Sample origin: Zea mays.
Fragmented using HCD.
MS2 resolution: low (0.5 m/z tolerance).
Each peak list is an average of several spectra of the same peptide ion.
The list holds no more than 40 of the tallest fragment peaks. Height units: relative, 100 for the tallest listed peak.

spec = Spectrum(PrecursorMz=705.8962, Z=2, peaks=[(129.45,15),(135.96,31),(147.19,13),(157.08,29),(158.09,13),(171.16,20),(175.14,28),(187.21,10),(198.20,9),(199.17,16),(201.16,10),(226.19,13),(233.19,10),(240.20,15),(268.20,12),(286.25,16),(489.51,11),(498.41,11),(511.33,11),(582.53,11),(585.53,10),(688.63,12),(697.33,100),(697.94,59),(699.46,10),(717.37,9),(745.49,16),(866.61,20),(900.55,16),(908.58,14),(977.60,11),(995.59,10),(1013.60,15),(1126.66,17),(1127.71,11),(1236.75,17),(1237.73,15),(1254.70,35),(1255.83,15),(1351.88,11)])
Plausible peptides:
- RQILAYYSLAGR (confidence 99%)
Theoretical neutral mass: 1409.7779 Da
Intensity explained: 58%
Order not fixed by the main ion series: L9-G11
Matched peaks: 135.96 [immonium Y]; 157.08 [y1-H2O]; 175.14 [y1]; 268.20 [b2-NH3]; 286.25 [y3-NH3]; 498.41 [b8²⁺ or y9-H2O²⁺]; 511.33 [b4]; 582.53 [b5]; 697.33 [prec-H2O²⁺]; 745.49 [b6]; 900.55 [y8]; 908.58 [b7]; 977.60 [b8-H2O]; 995.59 [b8]; 1013.60 [y9]; 1126.66 [y10]; 1127.71 [y10 M+1]; 1236.75 [b11]; 1254.70 [y11]; 1255.83 [y11 M+1]